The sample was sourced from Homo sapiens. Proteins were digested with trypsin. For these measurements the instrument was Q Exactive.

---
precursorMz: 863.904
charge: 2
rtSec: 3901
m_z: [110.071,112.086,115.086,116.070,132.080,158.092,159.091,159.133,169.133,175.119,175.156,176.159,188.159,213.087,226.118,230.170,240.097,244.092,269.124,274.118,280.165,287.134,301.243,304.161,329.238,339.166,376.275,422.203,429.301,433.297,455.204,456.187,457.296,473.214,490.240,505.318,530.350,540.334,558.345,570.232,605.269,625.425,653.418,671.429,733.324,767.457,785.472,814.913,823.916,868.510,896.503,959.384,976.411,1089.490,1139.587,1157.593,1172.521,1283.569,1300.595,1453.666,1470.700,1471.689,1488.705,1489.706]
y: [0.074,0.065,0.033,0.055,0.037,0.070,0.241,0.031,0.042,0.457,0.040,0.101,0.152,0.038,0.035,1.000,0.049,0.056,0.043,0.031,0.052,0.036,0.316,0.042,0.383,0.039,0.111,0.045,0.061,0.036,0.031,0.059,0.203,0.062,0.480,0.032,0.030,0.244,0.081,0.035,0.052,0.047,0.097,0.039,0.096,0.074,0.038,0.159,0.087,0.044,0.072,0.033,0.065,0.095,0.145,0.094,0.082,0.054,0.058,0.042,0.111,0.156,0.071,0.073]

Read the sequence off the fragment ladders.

The neutral mass of the precursor (m/z 863.904, 2+) is 1725.793 Da.

Start at 19.018 (water plus a proton) and follow the y series from the C-terminus:
y1 175.119: +156.101 = R
y2 304.161: +129.042 = E
y3 490.240: +186.079 = W
y4 605.269: +115.029 = D
y5 733.324: +128.055 = Q
y7 976.411: +243.087 = maybe D + Q, or E + N, or G + W; order not shown
y8 1089.490: +113.079 = L/I
From the end of the y ladder to the whole peptide (MH+): 637.31 = a gap that this step does not resolve

The b ladder begins at 1.007 (a proton) and is read from the N-terminus:
b1 329.238: +328.231 = V with the terminal +229.16
b2 457.296: +128.058 = Q

From b 457.296, y 1089.490 and the neutral mass: 181.02 = T(+79.97)

Result: [TMT6plex]-VQT[Phospho]L[243.087 Da]QDWER, incomplete where a mass is shown. Each L may be isoleucine.

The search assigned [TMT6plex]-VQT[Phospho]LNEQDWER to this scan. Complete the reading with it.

243.087 = NE (calculated 243.086)
Its calculated mass is 1725.793 Da, and the precursor gives 1725.793.

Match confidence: very high, 99%
Explained peaks:
112.086  Imm-R-NH3
158.092  y1-NH3
159.091  Imm-W
175.119  y1
230.170  whole tag
244.092  internal NE
287.134  y2-NH3
301.243  a1
304.161  y2
329.238  b1
429.301  a2
457.296  b2
473.214  y3-NH3
490.240  y3
540.334  b3-H3PO4
605.269  y4
653.418  b4-H3PO4
733.324  y5
767.457  b5-H3PO4
814.913  prec-H3PO4++
896.503  b6-H3PO4
959.384  y7-NH3
976.411  y7
1089.490  y8
1139.587  b8-H3PO4
1172.521  y9-H3PO4
1300.595  y10-H3PO4